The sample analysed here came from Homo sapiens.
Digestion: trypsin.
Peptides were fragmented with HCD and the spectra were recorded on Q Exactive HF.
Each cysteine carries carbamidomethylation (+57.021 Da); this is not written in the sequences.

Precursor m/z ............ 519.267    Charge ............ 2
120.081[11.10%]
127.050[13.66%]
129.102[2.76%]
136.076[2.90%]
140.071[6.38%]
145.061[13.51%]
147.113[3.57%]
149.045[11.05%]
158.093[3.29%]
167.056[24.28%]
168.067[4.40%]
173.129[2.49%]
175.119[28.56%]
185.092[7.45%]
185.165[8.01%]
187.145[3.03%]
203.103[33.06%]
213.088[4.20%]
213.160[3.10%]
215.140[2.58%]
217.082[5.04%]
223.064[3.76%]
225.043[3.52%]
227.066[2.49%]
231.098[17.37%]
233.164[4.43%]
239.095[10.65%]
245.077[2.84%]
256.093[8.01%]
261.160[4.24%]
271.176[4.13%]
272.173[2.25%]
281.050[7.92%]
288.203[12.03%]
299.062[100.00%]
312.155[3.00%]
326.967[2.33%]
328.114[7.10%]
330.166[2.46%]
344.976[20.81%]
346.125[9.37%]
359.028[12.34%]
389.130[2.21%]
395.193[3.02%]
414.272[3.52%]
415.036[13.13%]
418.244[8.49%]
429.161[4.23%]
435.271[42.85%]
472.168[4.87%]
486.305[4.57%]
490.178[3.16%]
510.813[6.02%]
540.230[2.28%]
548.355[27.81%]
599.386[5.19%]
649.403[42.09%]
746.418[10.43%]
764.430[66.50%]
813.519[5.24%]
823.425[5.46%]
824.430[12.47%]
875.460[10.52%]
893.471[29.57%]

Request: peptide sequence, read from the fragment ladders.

With m/z 519.267 and charge 2+, the precursor has a neutral mass of 1036.519 Da.

y series (read from the C-terminus; start 19.018, water plus a proton):
y1 175.119: +156.101 = R
y2 288.203: +113.084 = L/I
y3 435.271: +147.068 = F
y4 548.355: +113.084 = L/I
y5 649.403: +101.048 = T
y6 764.430: +115.027 = D
y7 893.471: +129.041 = E
From: last y ion; to: whole peptide (MH+); difference: 144.06 = a gap that may be G + S (this step gives no order)

For the b series, read from the N-terminus and start from a proton (1.007):
b 145.061: +144.054 = a gap that may be G + S (this step gives no order)
b 389.130: +244.069 = a gap that may be D + E, or M(+15.99) + P (this step gives no order)
b 490.178: +101.048 = T

Reading, N- to C-terminus: [144.054 Da]EDTLFLR (unresolved stretches are given as masses). L stands for leucine or isoleucine, which have the same mass.

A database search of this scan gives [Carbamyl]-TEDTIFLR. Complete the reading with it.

Gap 144.054 -> [Carbamyl]-T (144.053)
Total: 1036.519 Da calculated, 1036.519 Da from the precursor.

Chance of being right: 0.90
Peak identities: 120.081 [imm F] | 145.061 [b(1)] | 158.093 [y(1)-NH3] | 175.119 [y(1)] | 187.145 [TI-CO internal] | 215.140 [TI internal] | 217.082 [DT internal] | 227.066 [ED-H2O internal] | 233.164 [IF-CO internal] | 245.077 [ED internal] | 256.093 [b(2)-H2O] | 261.160 [IF internal] | 271.176 [y(2)-NH3] | 288.203 [y(2)] | 312.155 [DTI-H2O internal] | 328.114 [EDT-H2O internal] | 330.166 [DTI internal] | 346.125 [EDT internal] | 389.130 [b(3)] | 418.244 [y(3)-NH3] | 435.271 [y(3)] | 472.168 [b(4)-H2O] | 490.178 [b(4)] | 548.355 [y(4)] | 649.403 [y(5)] | 746.418 [y(6)-H2O] | 764.430 [y(6)] | 875.460 [y(7)-H2O] | 893.471 [y(7)]